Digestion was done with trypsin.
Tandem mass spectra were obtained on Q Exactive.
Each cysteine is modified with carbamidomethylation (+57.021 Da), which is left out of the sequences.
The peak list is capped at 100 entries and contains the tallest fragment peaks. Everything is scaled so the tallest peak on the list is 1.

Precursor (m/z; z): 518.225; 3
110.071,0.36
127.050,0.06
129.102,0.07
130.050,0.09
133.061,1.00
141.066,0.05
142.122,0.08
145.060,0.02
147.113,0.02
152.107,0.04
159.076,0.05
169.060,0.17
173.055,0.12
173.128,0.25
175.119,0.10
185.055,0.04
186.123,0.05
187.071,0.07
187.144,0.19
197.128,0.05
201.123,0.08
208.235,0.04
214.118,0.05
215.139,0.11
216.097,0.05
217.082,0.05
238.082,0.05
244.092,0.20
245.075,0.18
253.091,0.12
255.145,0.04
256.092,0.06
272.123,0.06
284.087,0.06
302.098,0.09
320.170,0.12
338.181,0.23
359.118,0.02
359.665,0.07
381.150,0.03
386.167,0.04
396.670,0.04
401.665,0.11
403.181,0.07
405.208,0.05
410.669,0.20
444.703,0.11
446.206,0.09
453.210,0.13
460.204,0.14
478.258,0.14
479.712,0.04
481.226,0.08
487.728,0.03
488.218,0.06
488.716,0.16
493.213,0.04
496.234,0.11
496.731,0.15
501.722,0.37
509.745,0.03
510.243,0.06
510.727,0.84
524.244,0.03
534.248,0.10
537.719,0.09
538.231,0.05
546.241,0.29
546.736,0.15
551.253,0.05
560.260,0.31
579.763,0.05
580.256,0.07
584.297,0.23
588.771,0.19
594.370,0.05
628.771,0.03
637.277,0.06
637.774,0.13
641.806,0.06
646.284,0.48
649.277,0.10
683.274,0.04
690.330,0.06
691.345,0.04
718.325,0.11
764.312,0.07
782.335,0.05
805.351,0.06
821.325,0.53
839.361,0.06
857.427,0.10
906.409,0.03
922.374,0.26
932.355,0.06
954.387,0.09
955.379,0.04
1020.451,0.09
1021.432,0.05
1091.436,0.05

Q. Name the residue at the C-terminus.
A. That is glycine (G).

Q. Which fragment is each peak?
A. 110.071 [immonium H]; 133.061 [y2]; 145.060 [int GD-CO]; 159.076 [int DA-CO]; 173.055 [int GD]; 173.128 [a2]; 186.123 [int NV-CO]; 187.071 [int DA]; 201.123 [b2]; 214.118 [int NV]; 216.097 [int TN]; 217.082 [int DE-CO]; 244.092 [y3-H2O]; 245.075 [int DE]; 253.091 [int HD]; 272.123 [int VGD]; 284.087 [int GDE-H2O]; 302.098 [int GDE]; 320.170 [b3-H2O]; 338.181 [b3]; 359.118 [y4-H2O]; 359.665 [b7++]; 381.150 [int HDAG]; 386.167 [int NVGD]; 403.181 [b8++]; 444.703 [b9-H2O++]; 453.210 [b4]; 501.722 [b10-H2O++]; 510.727 [b10++]; 524.244 [b5]; 551.253 [b11-H2O++]; 560.260 [b11++]; 579.763 [b12-H2O++]; 580.256 [b12-NH3++]; 588.771 [b12++]; 637.277 [b13-H2O++]; 637.774 [b13-NH3++]; 646.284 [b13++]; 690.330 [a7]; 718.325 [b7]; 805.351 [b8]; 906.409 [b9]; 954.387 [y10-H2O]; 955.379 [y10-NH3]; 1020.451 [b10]

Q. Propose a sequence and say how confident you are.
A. SLHDAGHSTNVGDEGG
Confidence in the match: high, 99%

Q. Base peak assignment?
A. m/z: 133.061 | Ion: y2 | Description: the last 2 residues (GG), charge 1+

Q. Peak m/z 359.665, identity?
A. What appears at m/z 359.665 is b7++, namely the first 7 residues (SLHDAGH), charge 2+.

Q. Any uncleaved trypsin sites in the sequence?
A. There are none.

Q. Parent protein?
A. Enolase (eno, A0A9R0P5Q3), residues 192 to 207.